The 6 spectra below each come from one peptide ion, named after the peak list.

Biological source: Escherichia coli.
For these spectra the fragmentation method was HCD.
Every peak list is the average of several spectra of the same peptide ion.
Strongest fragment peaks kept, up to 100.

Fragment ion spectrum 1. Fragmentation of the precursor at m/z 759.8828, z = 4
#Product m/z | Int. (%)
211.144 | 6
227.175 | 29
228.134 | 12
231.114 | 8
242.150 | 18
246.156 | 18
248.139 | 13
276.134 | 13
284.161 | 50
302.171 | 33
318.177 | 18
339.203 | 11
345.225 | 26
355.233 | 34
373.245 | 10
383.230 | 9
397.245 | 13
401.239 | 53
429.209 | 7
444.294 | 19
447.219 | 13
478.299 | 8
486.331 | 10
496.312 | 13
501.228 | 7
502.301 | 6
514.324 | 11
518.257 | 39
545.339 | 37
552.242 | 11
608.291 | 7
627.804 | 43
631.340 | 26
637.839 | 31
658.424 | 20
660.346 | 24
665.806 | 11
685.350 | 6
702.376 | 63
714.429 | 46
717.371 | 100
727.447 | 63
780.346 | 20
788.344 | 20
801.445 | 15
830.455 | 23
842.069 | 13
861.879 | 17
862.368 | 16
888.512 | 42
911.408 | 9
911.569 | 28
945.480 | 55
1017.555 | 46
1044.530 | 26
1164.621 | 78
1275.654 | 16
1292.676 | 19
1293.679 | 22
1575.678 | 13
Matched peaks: y3 +NGK = 318.177, y4 +E = 447.219, y5 +A = 518.257, y6 +I = 631.340, y7 +A = 702.376, y8 +V = 801.445, y26³⁺ = 945.480, b3 +TTV = 302.171, b4 +V = 401.239, b5 +I = 514.324, b12 = 1293.679, y4-H2O = 429.209, y5-NH3 = 501.228, y7-NH3 = 685.350, b3-H2O = 284.161, b4-H2O = 383.230, b5-H2O = 496.312, b12-H2O = 1275.654, a4 = 373.245, a5 = 486.331, VAIA internal = 355.233, PPQND internal = 552.242
Matches:
- TTVVIPPQNDIDLHANDMNFVAIAENGK, probability 0.90
Explained intensity: 35% | Stretches of unproven order: P6-D12, L13-F20, N26-K28

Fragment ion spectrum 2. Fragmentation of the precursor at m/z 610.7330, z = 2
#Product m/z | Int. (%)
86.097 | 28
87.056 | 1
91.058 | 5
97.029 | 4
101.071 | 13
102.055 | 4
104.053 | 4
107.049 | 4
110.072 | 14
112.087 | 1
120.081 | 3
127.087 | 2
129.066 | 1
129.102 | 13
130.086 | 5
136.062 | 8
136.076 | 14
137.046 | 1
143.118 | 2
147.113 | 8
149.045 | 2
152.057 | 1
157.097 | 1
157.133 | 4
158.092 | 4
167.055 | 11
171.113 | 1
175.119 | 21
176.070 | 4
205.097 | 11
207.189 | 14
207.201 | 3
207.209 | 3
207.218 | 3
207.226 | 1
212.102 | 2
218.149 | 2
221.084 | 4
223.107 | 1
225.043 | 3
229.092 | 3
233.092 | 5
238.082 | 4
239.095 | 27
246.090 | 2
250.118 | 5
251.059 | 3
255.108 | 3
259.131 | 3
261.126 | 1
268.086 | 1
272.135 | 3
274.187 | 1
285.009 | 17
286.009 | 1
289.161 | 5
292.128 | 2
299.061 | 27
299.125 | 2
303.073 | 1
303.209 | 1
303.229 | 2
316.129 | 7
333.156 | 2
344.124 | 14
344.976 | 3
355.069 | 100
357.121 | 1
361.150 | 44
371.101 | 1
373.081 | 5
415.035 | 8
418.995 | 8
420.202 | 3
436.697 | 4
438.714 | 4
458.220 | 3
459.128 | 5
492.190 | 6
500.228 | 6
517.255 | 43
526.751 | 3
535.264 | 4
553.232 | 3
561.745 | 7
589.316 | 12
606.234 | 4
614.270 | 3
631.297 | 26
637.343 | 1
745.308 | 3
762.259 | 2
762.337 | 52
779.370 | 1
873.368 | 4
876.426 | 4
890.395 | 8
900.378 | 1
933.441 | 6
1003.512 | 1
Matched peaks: y1 +R = 175.119, y2 +N = 289.161, y3 +M = 420.202, y4 +P = 517.255, y4²⁺ = 259.131, y5 +N = 631.297, y6 +M = 762.337, y7 +Q = 890.395, b3 +S(ph)YQ = 459.128, y1-NH3 = 158.092, y2-NH3 = 272.135, y4-NH3 = 500.228, y5-NH3 = 614.270, y6-NH3 = 745.308, y7-NH3 = 873.368, b2-H3PO4 = 233.092, b3-H3PO4 = 361.150, b4-H3PO4 = 492.190, b5-H3PO4 = 606.234, a2 = 303.073, parent-H3PO4²⁺ = 561.745, imm(N) = 87.056, imm(Q) = 101.071, imm(M) = 104.053, imm(R-NH3) = 112.087, imm(Y) = 136.076
Matches:
- S(ph)YQMNPMNR, probability 0.99
Explained intensity: 38% | Stretches of unproven order: S1-Y2

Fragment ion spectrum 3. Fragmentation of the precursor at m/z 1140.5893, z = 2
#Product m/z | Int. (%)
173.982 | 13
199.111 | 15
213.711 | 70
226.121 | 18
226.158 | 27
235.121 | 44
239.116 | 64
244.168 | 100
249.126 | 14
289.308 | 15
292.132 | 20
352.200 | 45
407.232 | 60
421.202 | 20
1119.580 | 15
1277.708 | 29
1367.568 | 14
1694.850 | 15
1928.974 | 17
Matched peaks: y2 +PK = 244.168, y3 +Y = 407.232, y13 = 1694.850, y15 +PH = 1928.974, b2 +TH = 239.116, b3 +L = 352.200, y2-H2O = 226.158, PH internal = 235.121, YQ internal = 292.132, PHW internal = 421.202
Matches:
- THLPHWWQNGVIYQIYPK, probability 0.90
Explained intensity: 67% | Stretches of unproven order: T1-H2, P4-H5, W6-I15, P17-K18

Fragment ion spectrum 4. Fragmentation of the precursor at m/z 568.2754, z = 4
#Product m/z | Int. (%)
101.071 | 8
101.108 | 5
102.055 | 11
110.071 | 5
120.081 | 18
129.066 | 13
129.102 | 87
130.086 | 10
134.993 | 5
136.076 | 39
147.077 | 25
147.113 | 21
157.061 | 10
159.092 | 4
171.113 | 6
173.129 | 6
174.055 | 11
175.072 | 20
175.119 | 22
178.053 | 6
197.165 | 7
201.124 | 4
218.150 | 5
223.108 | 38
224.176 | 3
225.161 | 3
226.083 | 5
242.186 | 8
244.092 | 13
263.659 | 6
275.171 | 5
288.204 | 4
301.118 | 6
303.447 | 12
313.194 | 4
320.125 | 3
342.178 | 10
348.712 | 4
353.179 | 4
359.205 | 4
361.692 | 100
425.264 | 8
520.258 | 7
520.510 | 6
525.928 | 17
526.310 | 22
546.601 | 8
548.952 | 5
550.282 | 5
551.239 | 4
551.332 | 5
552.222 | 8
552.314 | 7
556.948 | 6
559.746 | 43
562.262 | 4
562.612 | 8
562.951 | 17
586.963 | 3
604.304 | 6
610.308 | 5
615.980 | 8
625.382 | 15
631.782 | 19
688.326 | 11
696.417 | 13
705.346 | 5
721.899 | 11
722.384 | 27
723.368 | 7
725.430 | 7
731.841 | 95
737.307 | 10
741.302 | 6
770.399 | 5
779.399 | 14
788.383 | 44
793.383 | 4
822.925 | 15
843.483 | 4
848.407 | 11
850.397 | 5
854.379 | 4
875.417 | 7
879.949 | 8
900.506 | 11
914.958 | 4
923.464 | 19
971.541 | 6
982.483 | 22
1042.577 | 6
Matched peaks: y1 +R = 175.119, y2 +I = 288.204, y3 +H = 425.264, y4 +T = 526.310, y4²⁺ = 263.659, y5 +V = 625.382, y5²⁺ = 313.194, y6 +A = 696.417, y6²⁺ = 348.712, y7 +F = 843.483, y8 +G = 900.506, y9 +A = 971.541, y10 +A = 1042.577, y14²⁺ = 721.899, y16²⁺ +SD = 822.925, y16³⁺ = 548.952, y17²⁺ +N = 879.949, y17³⁺ = 586.963, y18²⁺ +S = 923.464, y18³⁺ = 615.980, b2 +SS = 175.072, y15-H2O²⁺ = 770.399, y18-NH3²⁺ = 914.958, b2-H2O = 157.061, b3-H2O = 244.092, a2 = 147.077, imm(Q) = 101.071, imm(K) = 101.108, imm(H) = 110.071, imm(F) = 120.081, imm(Y) = 136.076
Matches:
- SSSYSNSDGSQKAAGFAVTHIR, probability 0.99
Explained intensity: 29% | Stretches of unproven order: S3-Y4, S7-D8, G9-K12

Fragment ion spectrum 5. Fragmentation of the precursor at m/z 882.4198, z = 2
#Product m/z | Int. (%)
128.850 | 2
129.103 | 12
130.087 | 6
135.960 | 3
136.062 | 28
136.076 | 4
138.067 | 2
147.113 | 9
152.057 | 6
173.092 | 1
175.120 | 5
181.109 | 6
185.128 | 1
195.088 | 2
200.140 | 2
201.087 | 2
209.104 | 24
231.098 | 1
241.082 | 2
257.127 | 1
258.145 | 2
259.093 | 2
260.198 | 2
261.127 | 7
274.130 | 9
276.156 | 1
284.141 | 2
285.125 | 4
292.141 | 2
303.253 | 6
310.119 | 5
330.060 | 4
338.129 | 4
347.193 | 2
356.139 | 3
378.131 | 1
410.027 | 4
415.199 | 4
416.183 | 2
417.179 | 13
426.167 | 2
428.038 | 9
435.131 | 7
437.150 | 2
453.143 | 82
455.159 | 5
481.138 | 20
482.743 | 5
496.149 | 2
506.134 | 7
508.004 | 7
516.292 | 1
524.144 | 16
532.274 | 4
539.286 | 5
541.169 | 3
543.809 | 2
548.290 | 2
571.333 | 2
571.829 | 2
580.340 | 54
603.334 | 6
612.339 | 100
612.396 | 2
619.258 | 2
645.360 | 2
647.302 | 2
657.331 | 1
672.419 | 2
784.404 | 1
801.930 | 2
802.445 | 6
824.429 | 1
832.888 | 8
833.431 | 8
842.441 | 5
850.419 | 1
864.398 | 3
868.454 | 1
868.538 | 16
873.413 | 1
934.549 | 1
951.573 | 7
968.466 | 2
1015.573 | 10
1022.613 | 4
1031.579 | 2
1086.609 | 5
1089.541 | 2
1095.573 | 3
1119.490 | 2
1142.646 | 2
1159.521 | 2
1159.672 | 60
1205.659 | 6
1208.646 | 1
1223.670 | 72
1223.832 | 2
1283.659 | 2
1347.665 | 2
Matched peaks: y1 +K = 147.113, y2 +E = 276.156, y3 +A = 347.193, y5 +NA = 532.274, y6 +I = 645.360, y10 = 1089.541, b9 = 1119.490, y1-H2O = 129.103, y1-NH3 = 130.087, y2-H2O = 258.145, parent-H3PO4²⁺ = 833.431, parent-H2O²⁺ = 873.413
Matches:
- SRTH(ph)LTEDVINAAEK, probability 0.90
Explained intensity: 6% | Stretches of unproven order: S1-L5, T6-V9, N11-A12

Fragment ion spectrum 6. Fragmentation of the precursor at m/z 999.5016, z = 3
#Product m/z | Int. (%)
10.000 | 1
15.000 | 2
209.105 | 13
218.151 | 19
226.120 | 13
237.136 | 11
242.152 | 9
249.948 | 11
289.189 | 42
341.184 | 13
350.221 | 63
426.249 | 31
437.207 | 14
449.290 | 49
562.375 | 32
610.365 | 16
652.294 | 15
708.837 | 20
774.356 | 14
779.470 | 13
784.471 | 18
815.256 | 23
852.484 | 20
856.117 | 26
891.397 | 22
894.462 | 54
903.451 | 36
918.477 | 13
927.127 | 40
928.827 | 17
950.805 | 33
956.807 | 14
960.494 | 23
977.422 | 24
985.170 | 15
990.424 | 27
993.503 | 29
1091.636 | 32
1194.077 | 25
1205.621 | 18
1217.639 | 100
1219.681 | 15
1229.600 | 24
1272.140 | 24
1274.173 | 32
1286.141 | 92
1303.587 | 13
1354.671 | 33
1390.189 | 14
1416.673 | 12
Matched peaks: y2 +AK = 218.151, y3 +A = 289.189, y4 +H = 426.249, y6 +AI = 610.365, y10 = 1091.636, y23²⁺ = 1205.621, y25³⁺ +DR = 894.462, b13 = 1303.587, b13²⁺ = 652.294, b14 +L = 1416.673, b14²⁺ = 708.837, b15²⁺ +M = 774.356, b22²⁺ = 1194.077, b23²⁺ +A = 1229.600, b24²⁺ +I = 1286.141, b25²⁺ +H = 1354.671, b26²⁺ +A = 1390.189, parent-H2O³⁺ = 993.503
Matches:
- TVDDRPYGGGPGMLMMVQPLRDAIHAAK, probability 0.90
Explained intensity: 40% | Stretches of unproven order: T1-D3, D4-R5, P6-M13, M16-Q18, P19-D22, A27-K28